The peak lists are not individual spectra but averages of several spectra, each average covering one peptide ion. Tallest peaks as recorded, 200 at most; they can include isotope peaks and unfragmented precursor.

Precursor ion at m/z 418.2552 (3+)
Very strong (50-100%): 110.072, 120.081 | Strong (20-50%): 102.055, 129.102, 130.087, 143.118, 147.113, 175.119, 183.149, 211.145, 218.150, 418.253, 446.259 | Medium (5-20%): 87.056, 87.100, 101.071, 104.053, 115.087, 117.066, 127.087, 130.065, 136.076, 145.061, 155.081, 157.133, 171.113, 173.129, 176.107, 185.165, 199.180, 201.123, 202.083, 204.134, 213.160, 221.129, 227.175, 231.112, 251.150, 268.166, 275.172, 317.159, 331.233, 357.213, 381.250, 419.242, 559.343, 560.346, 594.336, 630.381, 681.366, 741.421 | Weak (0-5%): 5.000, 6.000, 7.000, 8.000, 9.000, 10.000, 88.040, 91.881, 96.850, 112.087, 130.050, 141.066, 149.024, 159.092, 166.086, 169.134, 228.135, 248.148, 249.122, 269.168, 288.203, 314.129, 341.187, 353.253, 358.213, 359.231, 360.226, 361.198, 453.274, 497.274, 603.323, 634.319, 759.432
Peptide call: VAPLLEALDIAK (almost certain, 99%)
PTMs: none; Formula: C58H101N13O17; Calculated monoisotopic mass: 1251.7438 Da; Bonds covered: 9 of 11; Protein's organism: Escherichia coli; Order not shown by the fragments: V1-A2, L5-E6
Explained peaks: [(88.040, "immonium D"), (102.055, "immonium E"), (129.102, "y(1)-H2O"), (130.087, "y(1)-NH3"), (143.118, "a(2)"), (147.113, "y(1)"), (171.113, "b(2)"), (201.123, "y(2)-NH3"), (218.150, "y(2)"), (268.166, "b(3)"), (331.233, "y(3)"), (353.253, "a(4)"), (381.250, "b(4)"), (418.253, "parent+++"), (446.259, "y(4)"), (453.274, "int PLLE"), (559.343, "y(5)"), (560.346, "y(5) 13C"), (630.381, "y(6)"), (741.421, "y(7)-H2O")]

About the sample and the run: The specimen is from Escherichia coli. Peptide fragmentation: HCD.